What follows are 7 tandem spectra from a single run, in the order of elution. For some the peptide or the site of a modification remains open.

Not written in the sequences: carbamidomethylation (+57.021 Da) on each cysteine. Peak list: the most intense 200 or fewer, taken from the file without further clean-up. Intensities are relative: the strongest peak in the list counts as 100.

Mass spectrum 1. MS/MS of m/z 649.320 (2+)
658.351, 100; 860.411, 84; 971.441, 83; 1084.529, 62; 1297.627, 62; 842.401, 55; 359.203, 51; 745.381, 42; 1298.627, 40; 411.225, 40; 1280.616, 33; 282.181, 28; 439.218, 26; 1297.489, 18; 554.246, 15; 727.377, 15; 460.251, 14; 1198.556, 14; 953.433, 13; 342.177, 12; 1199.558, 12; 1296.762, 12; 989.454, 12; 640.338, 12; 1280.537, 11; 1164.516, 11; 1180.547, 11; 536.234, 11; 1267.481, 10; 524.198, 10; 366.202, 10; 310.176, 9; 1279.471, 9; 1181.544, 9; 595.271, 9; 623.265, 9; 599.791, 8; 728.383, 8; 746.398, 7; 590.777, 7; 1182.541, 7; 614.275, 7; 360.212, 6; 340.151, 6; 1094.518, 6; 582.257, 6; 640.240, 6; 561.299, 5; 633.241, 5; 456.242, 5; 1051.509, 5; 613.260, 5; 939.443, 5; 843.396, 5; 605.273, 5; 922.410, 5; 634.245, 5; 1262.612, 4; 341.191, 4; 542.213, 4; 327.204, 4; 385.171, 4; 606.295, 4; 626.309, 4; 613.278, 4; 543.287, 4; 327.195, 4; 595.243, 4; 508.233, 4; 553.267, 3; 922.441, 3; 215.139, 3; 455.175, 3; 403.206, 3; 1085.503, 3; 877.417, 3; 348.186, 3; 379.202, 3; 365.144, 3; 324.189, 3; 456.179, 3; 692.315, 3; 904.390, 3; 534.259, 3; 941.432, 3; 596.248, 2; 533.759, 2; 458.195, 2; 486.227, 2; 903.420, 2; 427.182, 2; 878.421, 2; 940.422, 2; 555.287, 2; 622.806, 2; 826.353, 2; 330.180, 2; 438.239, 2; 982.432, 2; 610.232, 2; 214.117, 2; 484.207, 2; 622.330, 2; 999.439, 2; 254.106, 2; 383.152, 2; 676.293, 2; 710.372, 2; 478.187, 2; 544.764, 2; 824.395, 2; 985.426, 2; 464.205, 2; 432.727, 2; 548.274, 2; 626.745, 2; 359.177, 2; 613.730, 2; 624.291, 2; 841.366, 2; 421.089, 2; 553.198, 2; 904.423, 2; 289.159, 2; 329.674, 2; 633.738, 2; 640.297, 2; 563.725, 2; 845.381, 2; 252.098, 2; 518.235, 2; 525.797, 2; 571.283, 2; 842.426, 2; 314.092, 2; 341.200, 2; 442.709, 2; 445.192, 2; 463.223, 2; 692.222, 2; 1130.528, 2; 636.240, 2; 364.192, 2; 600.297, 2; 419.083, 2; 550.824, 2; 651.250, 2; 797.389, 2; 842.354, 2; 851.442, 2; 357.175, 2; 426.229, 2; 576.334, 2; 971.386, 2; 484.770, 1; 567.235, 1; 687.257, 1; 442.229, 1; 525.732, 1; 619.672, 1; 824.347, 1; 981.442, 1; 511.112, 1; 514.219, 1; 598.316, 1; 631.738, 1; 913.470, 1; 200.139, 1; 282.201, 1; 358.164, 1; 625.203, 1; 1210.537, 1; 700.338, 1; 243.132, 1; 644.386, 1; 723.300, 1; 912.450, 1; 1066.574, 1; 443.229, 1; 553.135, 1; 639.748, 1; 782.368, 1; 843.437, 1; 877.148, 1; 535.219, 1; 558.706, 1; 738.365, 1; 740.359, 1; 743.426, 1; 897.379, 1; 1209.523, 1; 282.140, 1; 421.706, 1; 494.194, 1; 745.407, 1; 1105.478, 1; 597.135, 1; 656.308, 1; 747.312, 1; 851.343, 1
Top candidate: VNIED(-18.01)SPTTPSR
Estimated probability: 0.70
Also possible: VNIE(-18.01)DSPTTPSR 0.15
Explained peaks, assuming the first: b2 at 214.117 | int. IE-28 at 215.139 | int. IE at 243.132 | b3-17 at 310.176 | b3 at 327.204 | y6(2+) at 329.674 | int. IED(-18.01) at 340.151 | y3-18 at 341.191 | y3-17 at 342.177 | int. NIE at 357.175 | y3 at 359.203 | y7-18(2+) at 364.192 | y8(2+) at 421.706 | int. IED(-18.01)S at 427.182 | b4-18 at 438.239 | b4-17 at 439.218 | b4 at 456.242 | y4 at 460.251 | y9(2+) at 486.227 | y10-18(2+) at 533.759 | y10-17(2+) at 534.259 | b5-17 at 536.234 | y5-18 at 543.287 | b5 at 553.267 | y5 at 561.299 | y11-18(2+) at 590.777 | y11(2+) at 599.791 | y11(2+) M+1 at 600.297 | b6-17 at 623.265 | b6 at 640.297 | y6-18 at 640.338 | y6 at 658.351 | y7-18 at 727.377 | y7-18 M+1 at 728.383 | y7 at 745.381 | y8-18 at 824.395 | y8 at 842.401 | b9-17 at 922.410 | b9 at 939.443 | y9-18 at 953.433 | y9 at 971.441 | y10 at 1084.529 | y11-18 at 1180.547 | y11-18 M+1 at 1181.544 | y11-18 M+2 at 1182.541 | y11 at 1198.556 | y11 M+1 at 1199.558

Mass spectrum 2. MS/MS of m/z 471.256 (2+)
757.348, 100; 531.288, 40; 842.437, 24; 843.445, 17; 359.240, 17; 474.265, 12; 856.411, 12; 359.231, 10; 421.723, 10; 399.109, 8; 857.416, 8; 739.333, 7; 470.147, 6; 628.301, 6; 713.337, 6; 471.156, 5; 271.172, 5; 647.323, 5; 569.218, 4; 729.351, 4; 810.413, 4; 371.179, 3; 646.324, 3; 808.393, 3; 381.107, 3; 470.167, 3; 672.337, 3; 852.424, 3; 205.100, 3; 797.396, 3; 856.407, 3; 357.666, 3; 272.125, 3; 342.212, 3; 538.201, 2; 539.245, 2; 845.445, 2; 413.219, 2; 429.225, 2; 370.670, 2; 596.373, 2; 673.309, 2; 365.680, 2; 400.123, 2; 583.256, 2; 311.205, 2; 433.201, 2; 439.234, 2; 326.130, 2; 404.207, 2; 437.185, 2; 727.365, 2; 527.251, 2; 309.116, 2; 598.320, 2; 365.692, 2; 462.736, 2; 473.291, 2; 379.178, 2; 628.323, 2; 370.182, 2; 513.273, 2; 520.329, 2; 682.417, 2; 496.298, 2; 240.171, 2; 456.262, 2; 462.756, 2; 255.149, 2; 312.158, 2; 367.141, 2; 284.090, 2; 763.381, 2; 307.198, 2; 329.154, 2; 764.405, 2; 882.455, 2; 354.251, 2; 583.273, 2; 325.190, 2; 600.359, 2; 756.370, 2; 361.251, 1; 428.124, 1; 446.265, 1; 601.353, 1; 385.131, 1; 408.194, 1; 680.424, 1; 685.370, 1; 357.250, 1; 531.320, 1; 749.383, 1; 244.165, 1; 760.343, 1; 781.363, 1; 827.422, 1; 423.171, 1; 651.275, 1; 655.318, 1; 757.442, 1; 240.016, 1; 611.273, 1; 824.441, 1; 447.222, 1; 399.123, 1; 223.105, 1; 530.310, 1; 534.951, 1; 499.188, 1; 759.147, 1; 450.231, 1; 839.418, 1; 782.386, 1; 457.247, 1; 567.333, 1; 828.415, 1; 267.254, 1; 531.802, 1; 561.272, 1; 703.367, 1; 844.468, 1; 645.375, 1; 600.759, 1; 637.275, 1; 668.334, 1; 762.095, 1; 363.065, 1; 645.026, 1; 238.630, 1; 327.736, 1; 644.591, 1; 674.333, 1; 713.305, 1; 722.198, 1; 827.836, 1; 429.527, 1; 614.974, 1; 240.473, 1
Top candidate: VLTD(-18.01)GDALR
Estimated probability: 0.70
Also possible: VLT(-18.01)DGDALR 0.15
Explained peaks, assuming the first: y3-17 at 342.212 | y3 at 359.240 | y8(2+) at 421.723 | b5-18 at 450.231 | y4 at 474.265 | y5-18 at 513.273 | y5 at 531.288 | b6 at 583.273 | y6-17 at 611.273 | y6 at 628.301 | y7 at 729.351 | b8-18 at 749.383 | y8 at 842.437 | y8 M+1 at 843.445

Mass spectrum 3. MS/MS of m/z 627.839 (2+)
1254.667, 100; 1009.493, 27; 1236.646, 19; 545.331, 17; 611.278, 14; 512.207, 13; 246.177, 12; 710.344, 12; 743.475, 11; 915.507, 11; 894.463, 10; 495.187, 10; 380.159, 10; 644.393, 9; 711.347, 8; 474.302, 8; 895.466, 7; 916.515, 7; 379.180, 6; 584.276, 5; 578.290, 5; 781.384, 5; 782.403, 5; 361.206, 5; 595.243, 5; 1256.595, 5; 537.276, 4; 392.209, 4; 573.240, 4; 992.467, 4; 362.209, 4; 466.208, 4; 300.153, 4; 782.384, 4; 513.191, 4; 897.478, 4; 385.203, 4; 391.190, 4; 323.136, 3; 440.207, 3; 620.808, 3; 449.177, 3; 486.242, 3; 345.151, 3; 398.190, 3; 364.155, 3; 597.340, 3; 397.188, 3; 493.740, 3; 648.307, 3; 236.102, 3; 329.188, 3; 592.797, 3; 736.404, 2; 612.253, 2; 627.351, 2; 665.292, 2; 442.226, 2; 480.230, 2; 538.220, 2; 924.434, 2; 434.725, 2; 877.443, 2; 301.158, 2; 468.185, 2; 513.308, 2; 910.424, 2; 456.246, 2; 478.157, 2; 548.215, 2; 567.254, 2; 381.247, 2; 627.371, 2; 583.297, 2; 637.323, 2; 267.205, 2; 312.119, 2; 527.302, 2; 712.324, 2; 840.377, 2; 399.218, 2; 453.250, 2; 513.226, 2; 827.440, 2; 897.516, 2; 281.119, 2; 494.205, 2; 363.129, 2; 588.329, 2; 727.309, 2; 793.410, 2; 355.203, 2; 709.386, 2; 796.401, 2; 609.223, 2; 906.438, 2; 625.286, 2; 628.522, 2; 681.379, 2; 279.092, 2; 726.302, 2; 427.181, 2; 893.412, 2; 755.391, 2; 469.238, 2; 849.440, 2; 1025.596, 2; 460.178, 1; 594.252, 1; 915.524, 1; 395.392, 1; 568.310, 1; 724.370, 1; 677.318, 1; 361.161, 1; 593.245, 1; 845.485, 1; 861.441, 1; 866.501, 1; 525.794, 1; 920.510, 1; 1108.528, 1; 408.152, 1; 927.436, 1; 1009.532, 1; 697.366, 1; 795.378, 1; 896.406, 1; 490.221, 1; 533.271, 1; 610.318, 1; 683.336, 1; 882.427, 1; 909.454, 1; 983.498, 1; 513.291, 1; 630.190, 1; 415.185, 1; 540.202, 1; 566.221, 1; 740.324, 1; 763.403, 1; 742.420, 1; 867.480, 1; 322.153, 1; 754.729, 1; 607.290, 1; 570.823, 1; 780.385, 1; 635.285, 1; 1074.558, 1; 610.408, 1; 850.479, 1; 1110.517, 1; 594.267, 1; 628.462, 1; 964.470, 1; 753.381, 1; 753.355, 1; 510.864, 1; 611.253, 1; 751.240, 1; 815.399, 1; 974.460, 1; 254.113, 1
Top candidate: ND(-18.01)KGDVVALDVK
Estimated probability: 0.85
Also possible: none close
Explained peaks: y2 at 246.177 | int. ALD at 300.153 | b3-18 at 322.153 | b3-17 at 323.136 | y3 at 361.206 | b4-18 at 379.180 | b4-17 at 380.159 | int. DVVA at 385.203 | b8(2+) at 391.190 | b4 at 397.188 | b5-18 at 494.205 | b5-17 at 495.187 | b5 at 512.207 | y10-18(2+) at 513.308 | y5 at 545.331 | y11(2+) at 570.823 | b6-17 at 594.252 | b6 at 611.278 | y6 at 644.393 | b7 at 710.344 | b7 M+1 at 711.347 | y7 at 743.475 | a8 at 753.381 | b8 at 781.384 | b8 M+1 at 782.384 | b9-17 at 877.443 | b9 at 894.463 | b9 M+1 at 895.466 | y9-18 at 897.516 | y9 at 915.507 | y9 M+1 at 916.515 | b10-17 at 992.467 | b10 at 1009.493 | y10-18 at 1025.596 | parent at 1254.667

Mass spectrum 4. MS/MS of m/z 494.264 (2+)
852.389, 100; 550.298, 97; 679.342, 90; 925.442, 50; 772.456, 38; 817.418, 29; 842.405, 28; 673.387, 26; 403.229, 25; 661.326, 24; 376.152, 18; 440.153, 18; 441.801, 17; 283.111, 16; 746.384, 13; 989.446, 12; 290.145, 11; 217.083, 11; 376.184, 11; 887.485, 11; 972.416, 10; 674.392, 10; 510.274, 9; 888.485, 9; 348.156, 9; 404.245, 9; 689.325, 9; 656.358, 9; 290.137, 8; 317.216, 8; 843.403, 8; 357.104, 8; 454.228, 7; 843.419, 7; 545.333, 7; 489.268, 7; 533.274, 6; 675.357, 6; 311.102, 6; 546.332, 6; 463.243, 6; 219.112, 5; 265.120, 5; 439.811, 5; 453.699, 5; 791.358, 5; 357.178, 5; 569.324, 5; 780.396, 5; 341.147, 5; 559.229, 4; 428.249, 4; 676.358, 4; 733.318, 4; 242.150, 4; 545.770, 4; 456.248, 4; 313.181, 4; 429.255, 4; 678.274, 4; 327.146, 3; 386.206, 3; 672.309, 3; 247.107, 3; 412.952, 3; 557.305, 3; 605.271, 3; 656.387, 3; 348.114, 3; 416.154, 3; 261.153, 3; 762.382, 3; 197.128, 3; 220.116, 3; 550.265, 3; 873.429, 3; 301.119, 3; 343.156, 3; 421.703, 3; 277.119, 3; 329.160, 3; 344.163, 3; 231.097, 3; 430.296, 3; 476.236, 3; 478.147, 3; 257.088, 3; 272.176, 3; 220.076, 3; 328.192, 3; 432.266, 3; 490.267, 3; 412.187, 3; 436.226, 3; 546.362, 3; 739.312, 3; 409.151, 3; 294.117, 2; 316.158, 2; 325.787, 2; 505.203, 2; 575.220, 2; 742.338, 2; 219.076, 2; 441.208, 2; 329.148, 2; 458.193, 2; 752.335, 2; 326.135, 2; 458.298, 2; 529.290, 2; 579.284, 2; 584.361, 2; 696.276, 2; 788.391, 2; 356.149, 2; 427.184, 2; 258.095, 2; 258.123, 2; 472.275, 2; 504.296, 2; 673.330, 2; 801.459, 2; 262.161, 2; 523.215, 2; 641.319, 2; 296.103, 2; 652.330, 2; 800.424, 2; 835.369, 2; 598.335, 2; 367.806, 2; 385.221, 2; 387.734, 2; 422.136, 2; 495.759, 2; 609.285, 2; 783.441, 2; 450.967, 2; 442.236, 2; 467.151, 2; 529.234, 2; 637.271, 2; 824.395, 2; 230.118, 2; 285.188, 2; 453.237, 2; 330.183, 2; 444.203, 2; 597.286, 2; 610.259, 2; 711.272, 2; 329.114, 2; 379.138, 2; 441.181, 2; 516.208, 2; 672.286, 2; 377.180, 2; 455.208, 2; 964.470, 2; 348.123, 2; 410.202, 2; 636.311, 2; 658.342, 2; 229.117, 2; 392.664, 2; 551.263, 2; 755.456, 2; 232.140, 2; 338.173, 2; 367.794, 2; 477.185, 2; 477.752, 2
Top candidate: AVAAWLN(+0.98)NK
Estimated probability: 0.40
Also possible: AVAAWLNN(+0.98)K 0.20
Explained peaks, assuming the first: b3 at 242.150 | y2 at 261.153 | b4 at 313.181 | y5(2+) at 338.173 | y3 at 376.184 | y4 at 489.268 | y4 M+1 at 490.267 | y5 at 675.357 | y5 M+1 at 676.358 | y6 at 746.384 | y7 at 817.418 | b8-17 at 824.395

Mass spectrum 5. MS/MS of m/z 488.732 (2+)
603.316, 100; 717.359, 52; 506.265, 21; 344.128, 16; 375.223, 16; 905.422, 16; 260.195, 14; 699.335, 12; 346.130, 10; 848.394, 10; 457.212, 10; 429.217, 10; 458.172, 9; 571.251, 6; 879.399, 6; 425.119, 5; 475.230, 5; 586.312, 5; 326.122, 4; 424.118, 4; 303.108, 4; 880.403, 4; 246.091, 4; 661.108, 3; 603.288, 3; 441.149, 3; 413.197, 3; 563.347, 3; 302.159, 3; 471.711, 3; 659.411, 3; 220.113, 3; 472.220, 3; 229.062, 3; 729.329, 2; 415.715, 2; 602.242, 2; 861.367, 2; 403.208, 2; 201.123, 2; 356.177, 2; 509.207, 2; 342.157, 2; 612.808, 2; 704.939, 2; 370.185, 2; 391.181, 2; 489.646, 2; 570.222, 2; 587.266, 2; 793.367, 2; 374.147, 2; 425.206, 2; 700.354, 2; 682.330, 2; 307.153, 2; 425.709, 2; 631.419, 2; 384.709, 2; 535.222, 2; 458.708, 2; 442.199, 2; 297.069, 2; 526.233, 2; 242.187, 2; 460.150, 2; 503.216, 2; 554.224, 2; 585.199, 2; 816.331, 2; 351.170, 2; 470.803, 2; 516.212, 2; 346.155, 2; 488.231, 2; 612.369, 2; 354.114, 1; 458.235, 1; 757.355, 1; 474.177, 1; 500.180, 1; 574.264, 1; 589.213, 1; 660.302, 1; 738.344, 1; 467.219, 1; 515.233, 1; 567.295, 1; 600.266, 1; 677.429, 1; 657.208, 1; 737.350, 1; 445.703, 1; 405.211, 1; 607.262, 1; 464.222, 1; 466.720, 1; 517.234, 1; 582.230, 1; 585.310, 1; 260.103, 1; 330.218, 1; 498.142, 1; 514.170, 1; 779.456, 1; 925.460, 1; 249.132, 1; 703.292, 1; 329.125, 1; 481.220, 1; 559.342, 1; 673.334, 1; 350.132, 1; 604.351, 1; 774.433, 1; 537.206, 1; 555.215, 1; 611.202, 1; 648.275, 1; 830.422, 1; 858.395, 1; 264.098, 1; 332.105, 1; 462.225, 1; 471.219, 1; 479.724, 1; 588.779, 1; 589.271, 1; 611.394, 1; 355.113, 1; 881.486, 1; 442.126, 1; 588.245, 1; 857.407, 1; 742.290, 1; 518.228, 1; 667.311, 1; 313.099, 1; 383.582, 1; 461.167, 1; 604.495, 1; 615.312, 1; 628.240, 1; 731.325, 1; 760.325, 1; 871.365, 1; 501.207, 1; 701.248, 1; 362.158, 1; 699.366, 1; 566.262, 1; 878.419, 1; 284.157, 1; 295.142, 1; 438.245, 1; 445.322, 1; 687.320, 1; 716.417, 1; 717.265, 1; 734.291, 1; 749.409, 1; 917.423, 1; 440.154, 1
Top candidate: AGMNPMDLK
Estimated probability: 0.99
Also possible: none close
Explained peaks: y2-18 at 242.187 | int. MN at 246.091 | b3 at 260.103 | y2 at 260.195 | y5(2+) at 302.159 | int. PMD at 344.128 | a4 at 346.155 | b4 at 374.147 | y3 at 375.223 | int. PMDL at 457.212 | int. NPMD at 458.172 | parent-18(2+) at 479.724 | y4 at 506.265 | y5-18 at 585.310 | b6 at 602.242 | y5 at 603.316 | y6-18 at 699.335 | b7 at 717.265 | y6 at 717.359 | y7 at 848.394 | y8 at 905.422

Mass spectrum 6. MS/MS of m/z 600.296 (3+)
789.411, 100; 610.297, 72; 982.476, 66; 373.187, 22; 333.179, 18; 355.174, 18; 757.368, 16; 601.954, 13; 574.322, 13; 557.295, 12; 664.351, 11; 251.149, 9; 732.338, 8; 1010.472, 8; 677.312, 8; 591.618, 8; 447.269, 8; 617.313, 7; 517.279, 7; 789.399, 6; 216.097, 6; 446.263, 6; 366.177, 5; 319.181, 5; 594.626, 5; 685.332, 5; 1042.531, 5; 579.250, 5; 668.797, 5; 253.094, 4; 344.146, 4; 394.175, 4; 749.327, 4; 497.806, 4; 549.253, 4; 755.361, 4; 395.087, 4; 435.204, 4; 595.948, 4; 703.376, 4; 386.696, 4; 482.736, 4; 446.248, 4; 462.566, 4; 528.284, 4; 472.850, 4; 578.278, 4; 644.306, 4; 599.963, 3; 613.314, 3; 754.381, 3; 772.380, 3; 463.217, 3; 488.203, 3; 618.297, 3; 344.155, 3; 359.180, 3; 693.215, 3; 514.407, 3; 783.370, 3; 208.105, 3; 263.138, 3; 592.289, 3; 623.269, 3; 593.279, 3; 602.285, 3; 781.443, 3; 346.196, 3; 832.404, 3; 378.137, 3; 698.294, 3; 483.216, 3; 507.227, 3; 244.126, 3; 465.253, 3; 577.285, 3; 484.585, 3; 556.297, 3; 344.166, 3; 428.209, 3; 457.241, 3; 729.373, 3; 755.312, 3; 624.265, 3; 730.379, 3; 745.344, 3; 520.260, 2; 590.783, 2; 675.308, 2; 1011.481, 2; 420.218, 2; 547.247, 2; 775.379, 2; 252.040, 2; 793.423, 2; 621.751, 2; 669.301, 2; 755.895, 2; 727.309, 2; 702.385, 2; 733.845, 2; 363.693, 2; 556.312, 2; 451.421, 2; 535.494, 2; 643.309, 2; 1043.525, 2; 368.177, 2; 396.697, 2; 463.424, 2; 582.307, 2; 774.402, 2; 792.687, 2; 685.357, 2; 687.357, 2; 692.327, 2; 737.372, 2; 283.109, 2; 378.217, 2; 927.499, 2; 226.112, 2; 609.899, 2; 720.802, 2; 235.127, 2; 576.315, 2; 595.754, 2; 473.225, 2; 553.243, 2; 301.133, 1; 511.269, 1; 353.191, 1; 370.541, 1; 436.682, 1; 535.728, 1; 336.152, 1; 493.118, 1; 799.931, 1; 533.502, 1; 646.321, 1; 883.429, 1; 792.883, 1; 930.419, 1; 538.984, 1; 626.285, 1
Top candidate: LHDPFFD(-18.01)GVSQQLADK
Estimated probability: 0.85
Also possible: none close
Explained peaks: int. SQ at 216.097 | y2-18 at 244.126 | b2 at 251.149 | int. HD at 253.094 | y3 at 333.179 | int. SQQ at 344.155 | b3 at 366.177 | y7-17(2+) at 386.696 | y4 at 446.263 | int. SQQL at 457.241 | int. DPFF at 507.227 | b10(2+) at 549.253 | y5-18 at 556.312 | y5-17 at 557.295 | y5 at 574.322 | a5 at 582.307 | b5-18 at 592.289 | parent-17(3+) at 594.626 | b5 at 610.297 | b12-17(2+) at 668.797 | b12-17(2+) M+1 at 669.301 | b12(2+) at 677.312 | y6-17 at 685.357 | y6 at 702.385 | a6 at 729.373 | b13(2+) at 733.845 | b6 at 757.368 | y7-17 at 772.380 | y7 at 789.411 | y9-18 at 927.499 | a9 at 982.476 | b9 at 1010.472 | b9 M+1 at 1011.481 | y10 at 1042.531 | y10 M+1 at 1043.525

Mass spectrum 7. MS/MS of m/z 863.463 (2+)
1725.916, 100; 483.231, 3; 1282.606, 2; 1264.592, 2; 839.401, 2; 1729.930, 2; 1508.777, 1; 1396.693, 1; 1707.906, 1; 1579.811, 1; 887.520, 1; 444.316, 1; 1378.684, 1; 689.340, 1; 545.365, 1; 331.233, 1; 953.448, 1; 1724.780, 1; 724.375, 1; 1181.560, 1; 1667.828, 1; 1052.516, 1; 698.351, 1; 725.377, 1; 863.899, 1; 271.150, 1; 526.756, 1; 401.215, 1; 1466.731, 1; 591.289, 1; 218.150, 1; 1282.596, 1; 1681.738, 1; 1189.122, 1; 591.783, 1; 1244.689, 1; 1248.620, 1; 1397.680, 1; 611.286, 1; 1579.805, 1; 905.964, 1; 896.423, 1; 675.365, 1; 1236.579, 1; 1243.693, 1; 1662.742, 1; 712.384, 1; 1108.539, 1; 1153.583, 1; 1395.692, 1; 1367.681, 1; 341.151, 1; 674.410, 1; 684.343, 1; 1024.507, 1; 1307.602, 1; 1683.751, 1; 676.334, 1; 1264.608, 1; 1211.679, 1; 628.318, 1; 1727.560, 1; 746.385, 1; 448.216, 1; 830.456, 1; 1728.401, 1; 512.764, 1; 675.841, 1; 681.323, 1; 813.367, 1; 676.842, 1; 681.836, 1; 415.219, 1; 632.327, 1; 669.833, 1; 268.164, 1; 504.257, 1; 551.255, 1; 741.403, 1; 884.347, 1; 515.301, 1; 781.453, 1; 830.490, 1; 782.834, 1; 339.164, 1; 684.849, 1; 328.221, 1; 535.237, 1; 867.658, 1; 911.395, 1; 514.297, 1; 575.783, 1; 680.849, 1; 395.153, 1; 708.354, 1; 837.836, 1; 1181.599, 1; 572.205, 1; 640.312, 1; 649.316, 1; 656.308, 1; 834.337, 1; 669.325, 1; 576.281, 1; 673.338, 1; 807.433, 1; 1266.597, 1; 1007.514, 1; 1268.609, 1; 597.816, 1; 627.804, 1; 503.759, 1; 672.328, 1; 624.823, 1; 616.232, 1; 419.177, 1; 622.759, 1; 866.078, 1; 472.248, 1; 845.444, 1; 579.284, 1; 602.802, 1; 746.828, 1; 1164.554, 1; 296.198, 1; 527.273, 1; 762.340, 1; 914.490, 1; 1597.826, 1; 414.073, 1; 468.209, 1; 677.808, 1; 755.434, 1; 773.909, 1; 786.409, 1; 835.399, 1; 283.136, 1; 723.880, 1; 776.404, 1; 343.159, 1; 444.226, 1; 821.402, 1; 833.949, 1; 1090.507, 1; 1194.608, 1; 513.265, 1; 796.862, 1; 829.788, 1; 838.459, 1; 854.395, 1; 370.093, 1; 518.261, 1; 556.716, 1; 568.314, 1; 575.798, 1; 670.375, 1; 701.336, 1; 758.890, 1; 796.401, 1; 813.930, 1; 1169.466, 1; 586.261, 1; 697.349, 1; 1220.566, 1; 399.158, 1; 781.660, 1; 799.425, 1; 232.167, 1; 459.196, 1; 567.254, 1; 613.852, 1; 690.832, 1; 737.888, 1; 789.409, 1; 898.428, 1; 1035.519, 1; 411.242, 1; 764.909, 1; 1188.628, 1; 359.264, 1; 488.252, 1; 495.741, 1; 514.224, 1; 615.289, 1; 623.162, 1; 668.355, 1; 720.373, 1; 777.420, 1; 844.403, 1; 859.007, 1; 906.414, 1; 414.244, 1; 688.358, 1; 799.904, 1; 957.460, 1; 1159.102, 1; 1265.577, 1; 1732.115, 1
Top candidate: GGRPDQLDGGVETLLAK
Estimated probability: 0.90
Also possible: none close
Explained peaks: y2 at 218.150 | b3 at 271.150 | y3 at 331.233 | y4 at 444.316 | b5 at 483.231 | b11(2+) at 526.756 | y5 at 545.365 | b6 at 611.286 | y6 at 674.410 | b14-18(2+) at 689.340 | b14(2+) at 698.351 | b7 at 724.375 | b7 M+1 at 725.377 | b8 at 839.401 | y9 at 887.520 | b9 at 896.423 | b10 at 953.448 | b11 at 1052.516 | b12 at 1181.560 | y12 at 1243.693 | y12 M+1 at 1244.689 | b13-18 at 1264.592 | b13-17 at 1265.577 | b13 at 1282.606 | b14 at 1395.692 | b15 at 1508.777 | b16 at 1579.811 | parent at 1725.916

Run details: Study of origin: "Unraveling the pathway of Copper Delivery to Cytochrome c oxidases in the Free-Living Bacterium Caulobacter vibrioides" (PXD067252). The specimen is from Caulobacter vibrioides NA1000. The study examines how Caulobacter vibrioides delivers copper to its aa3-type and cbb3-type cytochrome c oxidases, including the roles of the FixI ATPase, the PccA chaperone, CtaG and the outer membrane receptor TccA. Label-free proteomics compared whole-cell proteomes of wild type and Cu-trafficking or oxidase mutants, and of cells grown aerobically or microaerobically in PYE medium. Sample conditions: strain: NA1000; material: whole cells. Enzymatic digestion was performed using trypsin. What were the spectra measured on? timsTOF Pro.